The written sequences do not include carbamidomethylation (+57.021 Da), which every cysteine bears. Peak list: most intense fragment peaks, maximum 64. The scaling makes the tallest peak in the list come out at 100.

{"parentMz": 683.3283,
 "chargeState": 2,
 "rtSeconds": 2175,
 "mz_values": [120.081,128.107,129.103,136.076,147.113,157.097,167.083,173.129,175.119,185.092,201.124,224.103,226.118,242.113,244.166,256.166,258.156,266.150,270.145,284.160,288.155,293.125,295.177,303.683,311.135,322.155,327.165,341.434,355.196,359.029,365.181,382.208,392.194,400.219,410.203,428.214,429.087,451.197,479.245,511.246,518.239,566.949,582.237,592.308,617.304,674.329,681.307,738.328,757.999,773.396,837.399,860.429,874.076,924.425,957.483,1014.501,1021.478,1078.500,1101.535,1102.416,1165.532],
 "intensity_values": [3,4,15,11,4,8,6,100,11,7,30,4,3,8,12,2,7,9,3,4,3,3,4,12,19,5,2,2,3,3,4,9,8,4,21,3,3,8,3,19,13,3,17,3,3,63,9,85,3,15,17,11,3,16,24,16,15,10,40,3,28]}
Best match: SISGPSVGVMEM[Oxidation]R - almost certain, 99%
Modified residues: oxidation on M12
Bond coverage: 11 of 12
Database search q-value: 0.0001
From protein: Nucleoporin NUP35 (NUP35, Q8NFH5)
Protein positions: 53-65
Order taken from the database: S1-I2
Fragment ions: 129.103 int VG-28, 157.097 int VG, 167.083 int PS-18, 173.129 a2, 175.119 y1, 185.092 int PS, 201.124 b2, 224.103 int SGP-18, 242.113 int SGP, 256.166 int VGV, 258.156 y2-64, 266.150 int PSV-18, 270.145 b3-18, 284.160 int PSV, 288.155 b3, 322.155 y2, 327.165 b4-18, 355.196 int ISGP, 451.197 y3, 479.245 y9-64(2+), 511.246 y9(2+), 518.239 y4-64, 582.237 y4, 617.304 y5-64, 674.329 prec-18(2+), 681.307 y5, 738.328 y6, 773.396 y7-64, 837.399 y7, 860.429 y8-64, 924.425 y8, 957.483 y9-64, 1014.501 y10-64, 1021.478 y9, 1078.500 y10, 1101.535 y11-64, 1165.532 y11

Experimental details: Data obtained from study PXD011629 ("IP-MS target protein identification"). Sample details: material: SDS-PAGE gel band of immunoprecipitate; treatment: immunoprecipitation with monoclonal antibody; extract: antibody pull-down, in-gel digest. Cleaved with trypsin. The method of fragmentation was HCD.